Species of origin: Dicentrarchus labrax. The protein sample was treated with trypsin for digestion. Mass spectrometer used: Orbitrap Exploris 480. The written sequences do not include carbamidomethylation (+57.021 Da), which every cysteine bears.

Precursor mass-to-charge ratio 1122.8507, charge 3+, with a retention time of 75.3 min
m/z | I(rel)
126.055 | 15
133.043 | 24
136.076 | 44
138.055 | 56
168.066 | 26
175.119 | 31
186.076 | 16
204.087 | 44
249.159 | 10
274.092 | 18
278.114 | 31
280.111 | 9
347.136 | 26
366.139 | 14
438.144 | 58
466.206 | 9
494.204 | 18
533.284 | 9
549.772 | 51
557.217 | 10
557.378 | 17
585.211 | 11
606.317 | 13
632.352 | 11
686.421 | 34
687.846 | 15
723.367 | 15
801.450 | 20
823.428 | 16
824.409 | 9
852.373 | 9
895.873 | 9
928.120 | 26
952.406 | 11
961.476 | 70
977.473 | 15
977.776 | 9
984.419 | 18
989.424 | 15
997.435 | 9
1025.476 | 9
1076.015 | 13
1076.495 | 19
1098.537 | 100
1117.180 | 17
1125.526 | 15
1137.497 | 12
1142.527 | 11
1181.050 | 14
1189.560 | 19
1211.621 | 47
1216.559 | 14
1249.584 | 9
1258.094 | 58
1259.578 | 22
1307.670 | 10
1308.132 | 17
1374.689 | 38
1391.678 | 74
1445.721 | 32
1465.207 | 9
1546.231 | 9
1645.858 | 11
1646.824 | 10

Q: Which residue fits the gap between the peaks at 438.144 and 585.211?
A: The distance between the peaks is 147.067, which fits the residue mass of phenylalanine (F), 147.068.

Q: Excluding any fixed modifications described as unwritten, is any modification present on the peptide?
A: Negative.

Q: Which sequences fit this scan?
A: YNCFPAVHQVTCEDSLAYLHCDEGLVIR
Match confidence: 0.99

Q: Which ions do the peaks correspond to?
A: 133.043: immonium C(cam) | 136.076: immonium Y | 175.119: y1 | 278.114: b2 | 438.144: b3 | 533.284: internal PAVHQ | 549.772: y9++ | 557.217: a4 | 557.378: y5 | 585.211: b4 | 606.317: y10++ | 632.352: internal PAVHQV | 686.421: y6 | 687.846: y11++ | 723.367: y12++ | 801.450: y7 | 823.428: y14++ | 852.373: b7 | 895.873: b15-H2O++ | 952.406: b16-H2O++ | 961.476: y8 | 989.424: b8 | 1025.476: y17++ | 1098.537: y9 | 1117.180: precursor-NH3+++ | 1125.526: y19++ | 1181.050: y20-NH3++ | 1189.560: y20++ | 1211.621: y10 | 1216.559: b10 | 1249.584: y21-NH3++ | 1258.094: y21++ | 1374.689: y11 | 1391.678: y24++ | 1445.721: y12 | 1465.207: y25++ | 1645.858: y14